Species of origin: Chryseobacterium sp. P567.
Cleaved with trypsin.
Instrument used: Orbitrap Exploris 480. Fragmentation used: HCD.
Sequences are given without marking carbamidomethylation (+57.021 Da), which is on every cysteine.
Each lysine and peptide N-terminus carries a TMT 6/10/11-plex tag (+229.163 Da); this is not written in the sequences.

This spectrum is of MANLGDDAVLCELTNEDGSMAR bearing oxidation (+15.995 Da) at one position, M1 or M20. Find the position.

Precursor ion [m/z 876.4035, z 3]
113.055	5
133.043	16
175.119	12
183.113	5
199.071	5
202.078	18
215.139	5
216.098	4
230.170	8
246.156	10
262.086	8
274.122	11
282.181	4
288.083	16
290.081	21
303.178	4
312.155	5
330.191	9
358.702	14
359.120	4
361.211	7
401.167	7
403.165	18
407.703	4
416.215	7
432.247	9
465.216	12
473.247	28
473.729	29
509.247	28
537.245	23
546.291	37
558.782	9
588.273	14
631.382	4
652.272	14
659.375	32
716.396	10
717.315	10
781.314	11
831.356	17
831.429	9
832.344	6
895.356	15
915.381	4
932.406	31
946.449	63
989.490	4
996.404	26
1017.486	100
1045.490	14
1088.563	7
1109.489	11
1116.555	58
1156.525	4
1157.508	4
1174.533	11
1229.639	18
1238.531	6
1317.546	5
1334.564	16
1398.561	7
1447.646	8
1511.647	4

On the basis of b_7 at 946.449, b_8 at 1017.486 and b_9 at 1116.555, the site that fits is M20, not M1. The residue carrying it is M20: MANLGDDAVLCELTNEDGSM(+15.99)AR.

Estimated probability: 0.99
Peak labels: imm(C(cam)) = 133.043 | y_1 = 175.119 | internal LT = 215.139 | internal TN = 216.098 | whole tag = 230.170 | y_2 = 246.156 | internal CE-CO = 262.086 | internal LC = 274.122 | internal GDD = 288.083 | internal CE = 290.081 | internal NED = 359.120 | b_1 = 361.211 | internal LGDD = 401.167 | internal LCE = 403.165 | b_2 = 432.247 | y_5-CH4SO = 473.247 | y_5 = 537.245 | b_3 = 546.291 | y_6-CH4SO = 588.273 | a_4 = 631.382 | y_6 = 652.272 | b_4 = 659.375 | b_5 = 716.396 | y_7-CH4SO = 717.315 | y_7 = 781.314 | y_8-CH4SO = 831.356 | b_6 = 831.429 | y_8 = 895.356 | y_9-CH4SO = 932.406 | b_7 = 946.449 | a_8 = 989.490 | y_9 = 996.404 | b_8 = 1017.486 | y_10-CH4SO = 1045.490 | a_9 = 1088.563 | y_10 = 1109.489 | b_9 = 1116.555 | y_11-CH4SO = 1174.533 | b_10 = 1229.639 | y_11 = 1238.531 | y_12-CH4SO = 1334.564 | y_12 = 1398.561 | y_13-CH4SO = 1447.646 | y_13 = 1511.647